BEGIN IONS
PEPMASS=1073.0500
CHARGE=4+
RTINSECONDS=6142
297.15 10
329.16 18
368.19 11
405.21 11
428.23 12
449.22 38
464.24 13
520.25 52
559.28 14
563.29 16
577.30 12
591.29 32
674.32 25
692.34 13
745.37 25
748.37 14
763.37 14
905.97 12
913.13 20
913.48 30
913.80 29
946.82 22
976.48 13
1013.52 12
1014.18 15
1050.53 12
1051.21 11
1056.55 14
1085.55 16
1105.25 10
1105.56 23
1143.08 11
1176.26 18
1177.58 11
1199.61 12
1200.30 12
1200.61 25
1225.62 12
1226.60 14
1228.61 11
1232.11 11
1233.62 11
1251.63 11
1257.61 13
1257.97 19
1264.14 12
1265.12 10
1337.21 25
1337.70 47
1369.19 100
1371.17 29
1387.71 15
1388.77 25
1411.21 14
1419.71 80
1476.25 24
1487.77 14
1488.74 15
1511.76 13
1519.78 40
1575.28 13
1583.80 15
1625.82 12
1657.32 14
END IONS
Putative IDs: {"YVWAATAGGVFQSITPIEIDM[Oxidation]IVGKDREGFFTNGLTLGAK": "90%"}
Modifications: oxidation on M21
Elemental formula: C196H302N48O58S
Calculated monoisotopic mass: 4288.1878 Da
Precursor error: -3.9 ppm
Intensity explained: 63%
Backbone bonds with an ion: 17 of 39
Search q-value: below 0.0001
Species: Homo sapiens
Residues whose order the peaks leave open: Y1-W3, G8-V10, P16-I17, M21-V23, G24-K25, D26-K40
Peak labels: 1625.82 = y15, 905.97 = y17 2+, 1085.55 = y20 2+, 1143.08 = y21 2+, 1199.61 = y22 2+, 1264.14 = y23 2+, 1369.19 = y25 2+, 913.13 = y25 3+, 1419.71 = y26 2+, 946.82 = y26 3+, 1476.25 = y27 2+, 1519.78 = y28 2+, 1013.52 = y28 3+, 1583.80 = y29 2+, 1657.32 = y30 2+, 1105.25 = y30 3+, 1176.26 = y33 3+, 1233.62 = y35 3+, 449.22 = b3, 520.25 = b4, 591.29 = b5, 692.34 = b6, 763.37 = b7, 976.48 = b10, 1251.63 = b12, 1337.70 = y13-NH3, 1411.21 = y26-NH3 2+, 1575.28 = y29-NH3 2+, 674.32 = b6-H2O, 745.37 = b7-H2O, 1105.56 = b11-H2O, 563.29 = a5, 329.16 = internal WAA, 428.23 = internal VWAA

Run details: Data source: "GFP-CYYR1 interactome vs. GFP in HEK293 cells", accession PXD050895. The sample material stems from Homo sapiens. Recorded for this sample: strain: HEK293; material: cell lysate; extract: GFP-Trap affinity pull-down. Digestion was done with trypsin. Mass spectrometer: Q Exactive HF-X. Fragmentation method: HCD.